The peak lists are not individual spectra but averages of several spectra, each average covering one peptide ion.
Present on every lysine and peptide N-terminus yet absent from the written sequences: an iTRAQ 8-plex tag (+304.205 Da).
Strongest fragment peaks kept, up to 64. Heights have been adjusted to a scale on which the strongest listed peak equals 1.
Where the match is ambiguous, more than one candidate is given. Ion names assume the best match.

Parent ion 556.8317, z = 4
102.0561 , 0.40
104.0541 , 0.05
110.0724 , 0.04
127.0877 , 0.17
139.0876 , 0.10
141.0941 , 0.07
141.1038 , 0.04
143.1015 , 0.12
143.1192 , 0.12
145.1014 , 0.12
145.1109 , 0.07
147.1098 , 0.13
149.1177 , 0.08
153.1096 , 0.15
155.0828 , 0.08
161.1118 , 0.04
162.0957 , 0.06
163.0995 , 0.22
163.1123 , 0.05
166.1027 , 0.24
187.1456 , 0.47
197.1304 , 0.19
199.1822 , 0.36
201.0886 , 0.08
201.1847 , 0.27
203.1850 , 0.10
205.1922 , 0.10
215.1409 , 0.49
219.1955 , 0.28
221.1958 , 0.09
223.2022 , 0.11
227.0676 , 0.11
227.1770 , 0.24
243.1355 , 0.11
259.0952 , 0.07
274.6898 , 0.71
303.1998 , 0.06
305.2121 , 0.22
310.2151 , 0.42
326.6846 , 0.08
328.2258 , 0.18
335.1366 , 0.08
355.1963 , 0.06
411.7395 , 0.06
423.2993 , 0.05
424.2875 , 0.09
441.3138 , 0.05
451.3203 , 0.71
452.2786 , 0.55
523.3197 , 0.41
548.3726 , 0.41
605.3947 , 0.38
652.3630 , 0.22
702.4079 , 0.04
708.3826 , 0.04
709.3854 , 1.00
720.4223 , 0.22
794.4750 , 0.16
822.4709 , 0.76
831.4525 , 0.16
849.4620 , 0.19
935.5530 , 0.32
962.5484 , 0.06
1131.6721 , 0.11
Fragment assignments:
mz,ion
451.3203,y1 +K
548.3726,y2 +P
274.6898,y2 2+
605.3947,y3 +G
303.1998,y3 2+
720.4223,y4 +D
849.4620,y5 +E
962.5484,y6 +I
452.2786,b1 +F
523.3197,b2 +A
652.3630,b3 +E
709.3854,b4 +G
822.4709,b5 +I
935.5530,b6 +L
702.4079,y4-H2O
831.4525,y5-H2O
1131.6721,b8-H2O
424.2875,a1
794.4750,a5
127.0877,int(GP-CO)
155.0828,int(GP)
187.1456,int(LT-CO)
197.1304,int(LT-H2O)
199.1822,int(IL-CO)
201.0886,int(AE)
215.1409,int(LT)
227.1770,int(IL)
243.1355,int(IE)
310.2151,int(LLT-H2O)
328.2258,int(LLT)
441.3138,int(ILLT)
102.0561,E immonium
305.2121,whole tag
Top candidate: FAEGILLTLIEDGPK
Probability correct: 0.99
Competing matches: nothing close
Mods: only the fixed ones
Explained intensity: 76%
Species: Escherichia coli

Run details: This one is from Escherichia coli. Fragmentation was done with HCD.